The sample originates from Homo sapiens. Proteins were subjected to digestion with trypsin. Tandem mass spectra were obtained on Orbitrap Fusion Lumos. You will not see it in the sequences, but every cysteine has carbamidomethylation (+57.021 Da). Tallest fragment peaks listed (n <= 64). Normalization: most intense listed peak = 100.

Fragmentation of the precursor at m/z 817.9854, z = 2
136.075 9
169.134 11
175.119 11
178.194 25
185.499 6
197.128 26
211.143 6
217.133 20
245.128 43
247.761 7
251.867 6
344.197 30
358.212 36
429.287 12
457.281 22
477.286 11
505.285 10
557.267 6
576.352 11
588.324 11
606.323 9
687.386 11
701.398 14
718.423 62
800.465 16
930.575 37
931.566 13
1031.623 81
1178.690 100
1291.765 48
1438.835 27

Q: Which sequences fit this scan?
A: VPFLFTIVPFSVLR, 0.99

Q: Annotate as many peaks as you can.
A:
m/z 175.119: y1 +R
m/z 718.423: y6
m/z 930.575: y8 +IV
m/z 1031.623: y9 +T
m/z 1178.690: y10 +F
m/z 1291.765: y11 +L
m/z 1438.835: y12 +F
m/z 197.128: b2 +VP
m/z 344.197: b3 +F
m/z 457.281: b4 +L
m/z 701.398: y6-NH3
m/z 687.386: b6-H2O
m/z 800.465: b7-H2O
m/z 169.134: a2
m/z 429.287: a4
m/z 217.133: int. PF-CO
m/z 245.128: int. PF
m/z 358.212: int. PFL
m/z 606.323: int. PFLFT